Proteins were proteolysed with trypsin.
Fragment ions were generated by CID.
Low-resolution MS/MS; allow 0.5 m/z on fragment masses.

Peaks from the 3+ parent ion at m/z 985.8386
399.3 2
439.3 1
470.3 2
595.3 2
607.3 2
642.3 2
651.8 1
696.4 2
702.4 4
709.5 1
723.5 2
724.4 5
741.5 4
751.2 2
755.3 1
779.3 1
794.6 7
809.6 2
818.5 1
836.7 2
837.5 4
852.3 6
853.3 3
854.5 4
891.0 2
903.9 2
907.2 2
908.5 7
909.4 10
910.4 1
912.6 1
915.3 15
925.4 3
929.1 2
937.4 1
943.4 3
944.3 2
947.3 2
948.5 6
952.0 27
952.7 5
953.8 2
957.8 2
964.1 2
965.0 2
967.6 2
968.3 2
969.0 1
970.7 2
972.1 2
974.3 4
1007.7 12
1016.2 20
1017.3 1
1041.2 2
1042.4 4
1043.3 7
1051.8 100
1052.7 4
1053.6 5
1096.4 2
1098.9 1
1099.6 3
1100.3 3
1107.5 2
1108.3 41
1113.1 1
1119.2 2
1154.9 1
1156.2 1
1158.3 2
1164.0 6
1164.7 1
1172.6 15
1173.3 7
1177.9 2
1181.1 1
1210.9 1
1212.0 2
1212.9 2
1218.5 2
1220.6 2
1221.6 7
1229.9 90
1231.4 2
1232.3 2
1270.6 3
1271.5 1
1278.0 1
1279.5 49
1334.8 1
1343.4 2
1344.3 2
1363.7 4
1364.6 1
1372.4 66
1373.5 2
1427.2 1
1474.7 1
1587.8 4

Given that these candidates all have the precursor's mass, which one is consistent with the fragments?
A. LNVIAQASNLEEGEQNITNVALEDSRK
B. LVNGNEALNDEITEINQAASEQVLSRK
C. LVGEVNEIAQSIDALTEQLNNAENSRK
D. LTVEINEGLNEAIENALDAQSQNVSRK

C = LVGEVNEIAQSIDALTEQLNNAENSRK. b and y ions matched to peaks: 3 for A, 7 for B, 22 for C and 6 for D.

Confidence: 99%
Fragment ions: y19++ = 1051.8, y22++ = 1229.9, y25++ = 1372.4, y23++ = 1279.5, y20++ = 1108.3, y17++ = 952.0, y18++ = 1016.2, y25+++ or y8-NH3 = 915.3, y21++ = 1172.6, y25-H2O+++ = 909.4, y14++ = 794.6, b7-NH3 = 724.4, b10 = 1053.6, b7 = 741.5, b8-NH3 = 837.5, b8 = 854.5, y12++ = 702.4, y14 = 1587.8, b4 = 399.3